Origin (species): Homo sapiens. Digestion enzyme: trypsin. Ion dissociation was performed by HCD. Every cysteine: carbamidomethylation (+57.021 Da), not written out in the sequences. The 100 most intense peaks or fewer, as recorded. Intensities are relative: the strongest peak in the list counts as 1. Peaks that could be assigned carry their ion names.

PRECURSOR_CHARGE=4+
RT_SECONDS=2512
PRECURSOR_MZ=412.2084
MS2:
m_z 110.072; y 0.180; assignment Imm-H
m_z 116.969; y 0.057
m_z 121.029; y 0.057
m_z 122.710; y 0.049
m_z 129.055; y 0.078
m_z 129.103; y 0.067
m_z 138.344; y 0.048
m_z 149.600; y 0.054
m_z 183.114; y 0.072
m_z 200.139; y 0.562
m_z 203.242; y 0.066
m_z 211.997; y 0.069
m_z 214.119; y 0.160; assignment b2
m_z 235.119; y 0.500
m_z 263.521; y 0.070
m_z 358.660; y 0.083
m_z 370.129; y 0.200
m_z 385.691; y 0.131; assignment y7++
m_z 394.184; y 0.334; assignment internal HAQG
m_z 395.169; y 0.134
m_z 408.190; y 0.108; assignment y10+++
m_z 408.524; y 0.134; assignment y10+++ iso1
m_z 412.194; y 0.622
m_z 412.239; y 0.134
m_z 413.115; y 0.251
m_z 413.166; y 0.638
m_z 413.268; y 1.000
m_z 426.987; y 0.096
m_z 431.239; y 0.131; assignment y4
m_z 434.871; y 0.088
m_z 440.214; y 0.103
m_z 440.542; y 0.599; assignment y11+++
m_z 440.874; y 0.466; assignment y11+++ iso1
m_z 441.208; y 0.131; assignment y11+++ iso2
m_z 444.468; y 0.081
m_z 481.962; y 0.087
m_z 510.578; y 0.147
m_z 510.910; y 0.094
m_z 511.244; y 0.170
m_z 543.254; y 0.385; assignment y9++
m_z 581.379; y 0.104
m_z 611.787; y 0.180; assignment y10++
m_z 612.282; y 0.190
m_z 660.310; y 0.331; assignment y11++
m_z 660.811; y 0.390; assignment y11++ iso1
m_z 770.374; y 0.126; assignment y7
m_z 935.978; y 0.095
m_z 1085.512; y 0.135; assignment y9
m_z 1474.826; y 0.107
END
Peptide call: VNIPHWQ[Deamidated]MAHAQGR (90%)
Mods: deamidation on Q7 | Calculated monoisotopic mass: 1644.7943 Da | Protein: Apoptosis-inducing factor 3 (AIFM3, Q96NN9) | Measured neutral mass: 1644.804 Da | Residues whose order the peaks leave open: V1-N2, W6-Q7, M8-H10, A11-R14